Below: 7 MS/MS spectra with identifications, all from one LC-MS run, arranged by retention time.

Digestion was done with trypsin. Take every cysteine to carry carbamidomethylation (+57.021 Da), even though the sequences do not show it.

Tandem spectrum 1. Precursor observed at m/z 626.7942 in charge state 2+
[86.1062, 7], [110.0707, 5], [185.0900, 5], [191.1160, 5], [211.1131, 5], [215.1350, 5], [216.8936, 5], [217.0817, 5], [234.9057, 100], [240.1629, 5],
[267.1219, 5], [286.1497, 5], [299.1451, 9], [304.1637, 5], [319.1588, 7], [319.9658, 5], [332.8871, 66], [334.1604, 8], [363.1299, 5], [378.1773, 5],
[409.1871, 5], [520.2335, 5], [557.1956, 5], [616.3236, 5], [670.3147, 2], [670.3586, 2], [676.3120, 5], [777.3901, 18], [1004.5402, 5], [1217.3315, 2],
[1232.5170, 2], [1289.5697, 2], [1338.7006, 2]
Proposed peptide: TM[+15.9949]NLGTVSEER [0.90]
Annotated peaks: 185.0900 b2-CH4SO | 286.1497 y2-H2O | 304.1637 y2 | 363.1299 b3 | 520.2335 y4 | 777.3901 y7 | 1004.5402 y9

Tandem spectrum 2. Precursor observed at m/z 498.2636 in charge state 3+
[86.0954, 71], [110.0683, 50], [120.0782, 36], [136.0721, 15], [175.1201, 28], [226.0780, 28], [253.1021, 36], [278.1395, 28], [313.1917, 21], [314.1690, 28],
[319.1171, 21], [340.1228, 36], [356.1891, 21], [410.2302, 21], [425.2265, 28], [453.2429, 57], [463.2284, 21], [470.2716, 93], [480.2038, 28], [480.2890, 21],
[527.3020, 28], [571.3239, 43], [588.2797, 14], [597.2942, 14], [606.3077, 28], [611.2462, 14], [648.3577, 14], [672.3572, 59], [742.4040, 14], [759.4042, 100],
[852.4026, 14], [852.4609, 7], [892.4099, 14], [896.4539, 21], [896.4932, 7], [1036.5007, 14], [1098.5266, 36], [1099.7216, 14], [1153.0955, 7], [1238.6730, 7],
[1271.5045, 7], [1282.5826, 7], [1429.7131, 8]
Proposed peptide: IPALSDHSTTPPTR [0.99]
Annotated peaks: 86.0954 immonium L/I | 175.1201 y1 | 340.1228 internal-SDH | 453.2429 y4-NH3 | 470.2716 y4 | 571.3239 y5 | 597.2942 y11-H2O^2 | 606.3077 y11^2 | 759.4042 y7 | 896.4539 y8 | 1098.5266 y10

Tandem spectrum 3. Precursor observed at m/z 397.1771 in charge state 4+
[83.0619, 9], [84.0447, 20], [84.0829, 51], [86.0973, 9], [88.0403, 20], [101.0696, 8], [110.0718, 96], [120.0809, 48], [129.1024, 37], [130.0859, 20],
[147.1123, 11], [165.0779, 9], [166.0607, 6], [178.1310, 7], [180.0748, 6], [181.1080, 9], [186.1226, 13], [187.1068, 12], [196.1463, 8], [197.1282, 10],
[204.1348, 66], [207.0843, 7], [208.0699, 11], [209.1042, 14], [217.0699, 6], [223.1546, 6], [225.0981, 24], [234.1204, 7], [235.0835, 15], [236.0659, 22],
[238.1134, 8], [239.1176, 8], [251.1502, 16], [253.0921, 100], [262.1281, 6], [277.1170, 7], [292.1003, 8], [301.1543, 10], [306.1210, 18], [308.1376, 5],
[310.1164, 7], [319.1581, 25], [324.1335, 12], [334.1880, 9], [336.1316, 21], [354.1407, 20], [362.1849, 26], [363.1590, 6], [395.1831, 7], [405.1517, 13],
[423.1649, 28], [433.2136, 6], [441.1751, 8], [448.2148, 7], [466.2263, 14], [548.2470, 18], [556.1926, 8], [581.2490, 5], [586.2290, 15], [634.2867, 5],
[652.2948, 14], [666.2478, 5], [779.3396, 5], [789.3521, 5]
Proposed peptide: DHTSDQLHADFDGK [0.99]
Annotated peaks: 84.0447 immonium Q-NH3 | 84.0829 immonium K-NH3 | 86.0973 immonium L/I | 88.0403 a1 | 101.0696 immonium Q | 110.0718 immonium H | 120.0809 immonium F | 129.1024 y1-H2O | 130.0859 y1-NH3 | 147.1123 y1 | 181.1080 internal-HA-CO | 186.1226 y2-H2O | 187.1068 y2-NH3 | 204.1348 y2 | 209.1042 internal-HA | 223.1546 internal-LH-CO | 225.0981 a2 | 235.0835 b2-H2O | 239.1176 internal-HT | 251.1502 internal-LH | 253.0921 b2 | 301.1543 y3-H2O | 319.1581 y3 | 324.1335 internal-HAD | 336.1316 b3-H2O | 354.1407 b3 | 395.1831 y7^2 | 423.1649 b4-H2O | 441.1751 b4 | 448.2148 y4-H2O | 466.2263 y4 | 556.1926 b5 | 581.2490 y5 | 634.2867 b11^2 | 652.2948 y6 | 666.2478 b6-H2O | 779.3396 b7-H2O | 789.3521 y7

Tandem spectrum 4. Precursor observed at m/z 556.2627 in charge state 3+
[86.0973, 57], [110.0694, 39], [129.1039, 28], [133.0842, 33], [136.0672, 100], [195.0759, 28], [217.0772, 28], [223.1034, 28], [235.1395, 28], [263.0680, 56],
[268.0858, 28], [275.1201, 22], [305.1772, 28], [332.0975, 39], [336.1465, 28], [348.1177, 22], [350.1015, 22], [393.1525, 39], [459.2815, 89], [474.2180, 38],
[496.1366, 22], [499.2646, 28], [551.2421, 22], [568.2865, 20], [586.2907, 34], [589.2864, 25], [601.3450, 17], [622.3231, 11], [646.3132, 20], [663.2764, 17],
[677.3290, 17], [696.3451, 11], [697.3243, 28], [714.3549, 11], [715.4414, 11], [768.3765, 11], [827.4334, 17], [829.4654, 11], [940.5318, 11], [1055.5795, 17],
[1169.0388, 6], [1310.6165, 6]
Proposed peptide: M[+15.9949]DSYVDLLQSHGASK [0.99]
Annotated peaks: 86.0973 immonium L/I | 110.0694 immonium H | 129.1039 y1-H2O | 263.0680 b2 | 305.1772 y3 | 332.0975 b3-H2O | 350.1015 b3 | 499.2646 y5 | 568.2865 y6-H2O | 586.2907 y6 | 696.3451 y7-H2O | 697.3243 y7-NH3 | 714.3549 y7 | 827.4334 y8 | 940.5318 y9 | 1055.5795 y10

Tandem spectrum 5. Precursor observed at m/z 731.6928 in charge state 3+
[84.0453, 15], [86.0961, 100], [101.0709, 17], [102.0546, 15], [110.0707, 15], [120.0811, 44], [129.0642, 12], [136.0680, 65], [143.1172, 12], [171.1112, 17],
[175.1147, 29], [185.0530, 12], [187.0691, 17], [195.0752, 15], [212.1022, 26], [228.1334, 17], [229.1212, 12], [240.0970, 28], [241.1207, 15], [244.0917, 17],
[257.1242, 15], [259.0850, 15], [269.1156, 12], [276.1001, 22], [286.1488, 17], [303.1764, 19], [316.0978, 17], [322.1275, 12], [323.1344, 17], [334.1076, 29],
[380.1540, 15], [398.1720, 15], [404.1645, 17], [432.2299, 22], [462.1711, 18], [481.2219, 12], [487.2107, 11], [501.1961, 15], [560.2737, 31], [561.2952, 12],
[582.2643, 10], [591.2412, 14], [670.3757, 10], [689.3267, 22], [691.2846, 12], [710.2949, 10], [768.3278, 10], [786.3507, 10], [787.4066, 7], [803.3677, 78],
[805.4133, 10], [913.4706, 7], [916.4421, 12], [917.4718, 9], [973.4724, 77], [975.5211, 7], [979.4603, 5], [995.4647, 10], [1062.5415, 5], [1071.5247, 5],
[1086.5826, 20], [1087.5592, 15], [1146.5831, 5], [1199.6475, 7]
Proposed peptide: GEM[+15.9949]QQTVFGILGINEQEQR [0.99]
Annotated peaks: 84.0453 immonium E-H2O | 86.0961 immonium L/I | 101.0709 immonium Q | 102.0546 immonium E | 120.0811 immonium F | 143.1172 internal-GI-CO | 171.1112 internal-GI | 175.1147 y1 | 187.0691 b2 | 228.1334 internal-IN | 244.0917 internal-NE | 257.1242 internal-QQ | 276.1001 internal-M[+15.9949]Q | 286.1488 y2-NH3 | 303.1764 y2 | 316.0978 b3-H2O | 334.1076 b3 | 398.1720 b4-CH4SO | 404.1645 internal-M[+15.9949]QQ | 432.2299 y3 | 462.1711 b4 | 501.1961 internal-NEQE | 560.2737 y4 | 689.3267 y5 | 691.2846 b6 | 786.3507 y6-NH3 | 803.3677 y6 | 916.4421 y7 | 973.4724 y8 | 995.4647 y17-NH3^2 | 1086.5826 y9 | 1199.6475 y10

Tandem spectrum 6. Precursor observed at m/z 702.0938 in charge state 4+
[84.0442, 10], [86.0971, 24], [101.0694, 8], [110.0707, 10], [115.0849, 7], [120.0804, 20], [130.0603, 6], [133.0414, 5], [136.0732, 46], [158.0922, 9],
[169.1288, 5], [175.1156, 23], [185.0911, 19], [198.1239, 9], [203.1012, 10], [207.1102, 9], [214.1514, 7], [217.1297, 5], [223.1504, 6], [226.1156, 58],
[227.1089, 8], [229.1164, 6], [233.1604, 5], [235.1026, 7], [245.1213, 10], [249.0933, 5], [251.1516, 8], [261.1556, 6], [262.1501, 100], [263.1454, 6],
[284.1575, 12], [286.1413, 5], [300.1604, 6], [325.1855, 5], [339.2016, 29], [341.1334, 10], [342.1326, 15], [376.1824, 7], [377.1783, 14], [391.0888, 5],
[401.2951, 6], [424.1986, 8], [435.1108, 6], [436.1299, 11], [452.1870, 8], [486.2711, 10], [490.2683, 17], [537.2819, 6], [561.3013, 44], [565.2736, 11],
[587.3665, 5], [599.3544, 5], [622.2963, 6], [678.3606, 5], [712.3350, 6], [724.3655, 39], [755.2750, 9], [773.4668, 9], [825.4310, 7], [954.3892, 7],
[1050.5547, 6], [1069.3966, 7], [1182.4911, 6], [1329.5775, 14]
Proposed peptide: TTVPQIFIDAQHIGGCDDLYALDSR [0.90]
Annotated peaks: 84.0442 immonium Q-NH3 | 86.0971 immonium L/I | 101.0694 immonium Q | 110.0707 immonium H | 120.0804 immonium F | 133.0414 immonium C(cam) | 136.0732 immonium Y | 158.0922 y1-NH3 | 175.1156 y1 | 185.0911 b2-H2O | 198.1239 internal-PQ-CO | 203.1012 b2 | 226.1156 internal-PQ | 229.1164 internal-ID | 233.1604 internal-IF-CO | 245.1213 y2-NH3 | 251.1516 internal-HI | 261.1556 internal-IF | 262.1501 y2 | 284.1575 b3-H2O | 300.1604 internal-IDA | 325.1855 internal-VPQ | 339.2016 internal-PQI | 376.1824 internal-FID | 377.1783 y3 | 391.0888 internal-CDD | 452.1870 internal-DAQH | 486.2711 internal-PQIF | 490.2683 y4 | 561.3013 y5 | 599.3544 internal-PQIFI | 724.3655 y6

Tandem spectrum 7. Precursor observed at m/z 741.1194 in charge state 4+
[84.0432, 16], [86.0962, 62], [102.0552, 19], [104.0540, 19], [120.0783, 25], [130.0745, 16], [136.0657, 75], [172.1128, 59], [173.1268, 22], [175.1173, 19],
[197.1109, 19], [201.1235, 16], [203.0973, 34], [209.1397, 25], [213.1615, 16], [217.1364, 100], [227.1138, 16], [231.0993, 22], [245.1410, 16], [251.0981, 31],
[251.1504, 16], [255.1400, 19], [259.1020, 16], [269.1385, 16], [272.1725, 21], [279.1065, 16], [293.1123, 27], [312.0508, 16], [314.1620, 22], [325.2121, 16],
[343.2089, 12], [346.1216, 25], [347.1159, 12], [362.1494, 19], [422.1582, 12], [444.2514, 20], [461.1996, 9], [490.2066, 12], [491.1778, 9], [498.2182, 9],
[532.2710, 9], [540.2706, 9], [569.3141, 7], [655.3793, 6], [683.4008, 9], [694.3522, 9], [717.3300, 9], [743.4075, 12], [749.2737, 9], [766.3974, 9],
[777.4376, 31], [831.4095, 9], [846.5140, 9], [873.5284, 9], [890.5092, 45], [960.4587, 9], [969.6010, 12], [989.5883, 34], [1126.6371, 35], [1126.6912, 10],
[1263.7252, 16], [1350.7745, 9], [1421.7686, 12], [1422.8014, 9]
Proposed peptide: MIVTEDYEEMSLVASHHVLGYITAPR [0.90]
Annotated peaks: 84.0432 immonium E-H2O | 86.0962 immonium L/I | 102.0552 immonium E | 104.0540 immonium M | 172.1128 y3^2 | 173.1268 internal-VT-CO | 175.1173 y1 | 201.1235 internal-VT | 213.1615 internal-IV | 217.1364 a2 | 227.1138 b2-H2O | 231.0993 internal-TE | 245.1410 b2 | 255.1400 y2-NH3 | 272.1725 y2 | 293.1123 internal-YE | 343.2089 y3 | 346.1216 internal-TED | 422.1582 internal-YEE | 444.2514 y4 | 777.4376 y7 | 890.5092 y8 | 989.5883 y9 | 1126.6371 y10 | 1263.7252 y11 | 1350.7745 y12 | 1421.7686 y13